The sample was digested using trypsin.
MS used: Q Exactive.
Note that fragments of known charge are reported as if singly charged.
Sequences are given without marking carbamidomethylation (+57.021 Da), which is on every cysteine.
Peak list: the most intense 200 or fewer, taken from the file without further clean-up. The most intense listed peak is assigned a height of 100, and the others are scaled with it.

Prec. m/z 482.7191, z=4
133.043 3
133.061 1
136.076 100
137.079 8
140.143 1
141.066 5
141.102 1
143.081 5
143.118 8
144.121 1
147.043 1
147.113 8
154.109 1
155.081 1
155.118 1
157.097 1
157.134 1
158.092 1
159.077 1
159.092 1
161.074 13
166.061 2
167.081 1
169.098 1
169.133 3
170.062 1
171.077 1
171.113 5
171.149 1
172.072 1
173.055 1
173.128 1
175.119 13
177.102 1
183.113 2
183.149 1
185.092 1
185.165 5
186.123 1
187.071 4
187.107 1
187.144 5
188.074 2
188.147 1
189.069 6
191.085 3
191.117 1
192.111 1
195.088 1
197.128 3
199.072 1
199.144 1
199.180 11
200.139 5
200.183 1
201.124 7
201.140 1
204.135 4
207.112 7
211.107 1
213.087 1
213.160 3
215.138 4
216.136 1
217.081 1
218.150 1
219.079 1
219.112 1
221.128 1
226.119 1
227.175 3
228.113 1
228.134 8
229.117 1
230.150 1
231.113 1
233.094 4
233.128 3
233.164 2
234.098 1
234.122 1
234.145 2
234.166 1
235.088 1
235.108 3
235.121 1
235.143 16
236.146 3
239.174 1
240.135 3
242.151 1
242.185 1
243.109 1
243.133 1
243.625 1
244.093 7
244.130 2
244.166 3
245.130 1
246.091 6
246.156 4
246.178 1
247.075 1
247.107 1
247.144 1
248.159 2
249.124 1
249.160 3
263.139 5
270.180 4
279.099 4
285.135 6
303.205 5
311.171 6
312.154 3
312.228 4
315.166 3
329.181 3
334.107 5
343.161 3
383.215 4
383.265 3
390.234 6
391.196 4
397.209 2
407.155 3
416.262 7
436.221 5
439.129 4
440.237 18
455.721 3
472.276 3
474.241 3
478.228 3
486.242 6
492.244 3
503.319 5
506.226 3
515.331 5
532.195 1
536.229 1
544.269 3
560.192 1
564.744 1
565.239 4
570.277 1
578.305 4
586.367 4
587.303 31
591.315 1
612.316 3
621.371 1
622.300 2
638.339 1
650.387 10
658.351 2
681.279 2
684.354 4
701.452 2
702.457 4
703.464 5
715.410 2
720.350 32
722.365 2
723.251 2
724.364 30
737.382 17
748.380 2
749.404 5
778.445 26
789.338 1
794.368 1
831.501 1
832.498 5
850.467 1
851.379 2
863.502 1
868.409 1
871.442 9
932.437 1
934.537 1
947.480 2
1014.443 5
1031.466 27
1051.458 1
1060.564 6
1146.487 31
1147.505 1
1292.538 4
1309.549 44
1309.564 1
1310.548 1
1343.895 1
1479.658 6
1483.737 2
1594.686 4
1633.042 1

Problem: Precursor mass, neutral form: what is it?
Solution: M = (m/z − 1.00728) × 4 = 1926.847 Da.

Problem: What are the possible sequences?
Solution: VYADGIYDCFHFGHAR - 99%

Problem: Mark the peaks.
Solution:
Imm-C(cam) 133.043
Imm-Y 136.076
Imm-Y isotope 137.079
internal GI-CO 143.118
internal GI-CO isotope 144.121
y1-NH3 158.092
internal AD-CO 159.077
internal GI 171.113
internal DG 173.055
y1 175.119
internal AD 187.071
y3++ 192.111
internal GH 195.088
internal YA-CO 207.112
internal YA 235.108
a2 235.143
a2 isotope 236.146
internal ADG 244.093
y2 246.156
b2 263.139
internal YD 279.099
internal FH 285.135
y3 383.215
internal YADG 407.155
y7++ 436.221
internal YDC 439.129
y4 440.237
a5 478.228
b5 506.226
internal DCFH 560.192
y9-H2O++ 564.744
y9-NH3++ 565.239
y5-NH3 570.277
y5 587.303
y6 724.364
y13-NH3++ 789.338
y8-NH3 1014.443
y8 1031.466
y9 1146.487
y10-NH3 1292.538
y10 1309.549
y10 isotope 1310.548
y12 1479.658
y13 1594.686

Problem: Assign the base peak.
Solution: At m/z 136.076 the ion is Imm-Y, which denotes the immonium ion of tyrosine.

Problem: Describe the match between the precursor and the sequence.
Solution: theoretical_mz=482.7191; error=+0.1 ppm.